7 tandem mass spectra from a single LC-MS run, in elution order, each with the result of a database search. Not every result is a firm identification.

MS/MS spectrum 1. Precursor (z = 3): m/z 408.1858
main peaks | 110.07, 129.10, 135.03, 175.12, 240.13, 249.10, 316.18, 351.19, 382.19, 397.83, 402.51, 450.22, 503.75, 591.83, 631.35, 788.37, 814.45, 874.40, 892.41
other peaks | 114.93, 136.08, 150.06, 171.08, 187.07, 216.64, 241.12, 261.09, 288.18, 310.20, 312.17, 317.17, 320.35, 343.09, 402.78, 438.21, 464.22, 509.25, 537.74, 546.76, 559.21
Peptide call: not identified

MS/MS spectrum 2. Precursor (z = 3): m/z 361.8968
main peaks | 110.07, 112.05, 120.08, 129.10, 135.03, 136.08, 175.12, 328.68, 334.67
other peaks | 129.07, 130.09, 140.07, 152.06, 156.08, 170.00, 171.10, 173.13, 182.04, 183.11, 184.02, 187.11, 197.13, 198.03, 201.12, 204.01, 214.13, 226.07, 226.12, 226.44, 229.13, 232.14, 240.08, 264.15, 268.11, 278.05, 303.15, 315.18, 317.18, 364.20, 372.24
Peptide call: none found

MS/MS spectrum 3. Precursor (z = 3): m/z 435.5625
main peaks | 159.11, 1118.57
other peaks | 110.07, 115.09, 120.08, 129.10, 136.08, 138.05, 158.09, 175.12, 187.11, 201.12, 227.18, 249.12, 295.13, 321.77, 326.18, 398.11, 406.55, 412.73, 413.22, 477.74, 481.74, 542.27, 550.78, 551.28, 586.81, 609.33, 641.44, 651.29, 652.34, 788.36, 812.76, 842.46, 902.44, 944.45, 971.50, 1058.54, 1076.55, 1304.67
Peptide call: SVFEERPERR
Probability: 95%
Precursor mass error: +1.8 ppm
Matched intensity: 76%
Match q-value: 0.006
Assignments: immonium F = 120.08, y1-NH3 = 158.09, a2 = 159.11, y1 = 175.12, b2 = 187.11, y9(3+) = 406.55, y6-H2O(2+) = 412.73, y6-NH3(2+) = 413.22, y7-NH3(2+) = 477.74, y8-H2O(2+) = 550.78, y8-NH3(2+) = 551.28, y9(2+) = 609.33, y6 = 842.46, y7 = 971.50, y8 = 1118.57, precursor = 1304.67

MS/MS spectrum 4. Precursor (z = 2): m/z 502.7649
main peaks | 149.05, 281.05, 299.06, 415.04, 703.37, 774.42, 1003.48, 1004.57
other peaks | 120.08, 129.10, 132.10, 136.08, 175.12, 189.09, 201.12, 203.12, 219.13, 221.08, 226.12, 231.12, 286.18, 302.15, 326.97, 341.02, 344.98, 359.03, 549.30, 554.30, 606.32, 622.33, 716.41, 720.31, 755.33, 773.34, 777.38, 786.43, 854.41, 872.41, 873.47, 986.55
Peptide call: MVAPGSVTSR
Probability: 99%
Precursor mass error: +3.2 ppm
Matched intensity: 23%
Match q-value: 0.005
Assignments: y1 = 175.12, a2 = 203.12, int APG = 226.12, b2 = 231.12, b3 = 302.15, y5 = 549.30, y6 = 606.32, y7 = 703.37, y8 = 774.42

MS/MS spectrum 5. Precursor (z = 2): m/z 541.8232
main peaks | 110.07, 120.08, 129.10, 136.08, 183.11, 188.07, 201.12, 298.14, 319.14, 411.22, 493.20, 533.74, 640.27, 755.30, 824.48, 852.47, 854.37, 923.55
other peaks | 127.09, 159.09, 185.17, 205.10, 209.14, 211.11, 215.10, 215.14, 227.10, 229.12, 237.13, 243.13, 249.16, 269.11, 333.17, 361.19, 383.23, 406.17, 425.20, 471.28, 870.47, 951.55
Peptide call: no confident match
Several fragments fit a peptide of similar m/z: EVVDFSSHY, 2+, precursor 541.74. Ions: b2 = 229.12, y2 = 319.14, y3 = 406.17, y4 = 493.20, y5 = 640.27, y6 = 755.30, y7 = 854.37

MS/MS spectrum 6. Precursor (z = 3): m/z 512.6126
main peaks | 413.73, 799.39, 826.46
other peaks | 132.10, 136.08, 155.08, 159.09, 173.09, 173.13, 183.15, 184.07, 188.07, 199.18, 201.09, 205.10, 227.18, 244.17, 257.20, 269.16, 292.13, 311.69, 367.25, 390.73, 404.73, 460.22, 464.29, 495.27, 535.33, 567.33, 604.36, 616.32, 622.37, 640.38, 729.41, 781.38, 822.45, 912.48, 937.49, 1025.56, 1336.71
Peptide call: unassigned

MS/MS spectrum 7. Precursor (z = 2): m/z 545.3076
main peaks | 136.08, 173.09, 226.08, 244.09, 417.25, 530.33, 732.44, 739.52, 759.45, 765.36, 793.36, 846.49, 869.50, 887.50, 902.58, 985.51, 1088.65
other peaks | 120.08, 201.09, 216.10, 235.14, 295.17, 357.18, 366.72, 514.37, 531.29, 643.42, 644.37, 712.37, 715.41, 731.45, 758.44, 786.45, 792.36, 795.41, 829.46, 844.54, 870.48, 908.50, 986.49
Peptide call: none found

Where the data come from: The sample under study is from Homo sapiens. The samples were not digested with a protease. Instrument used: Orbitrap Ascend.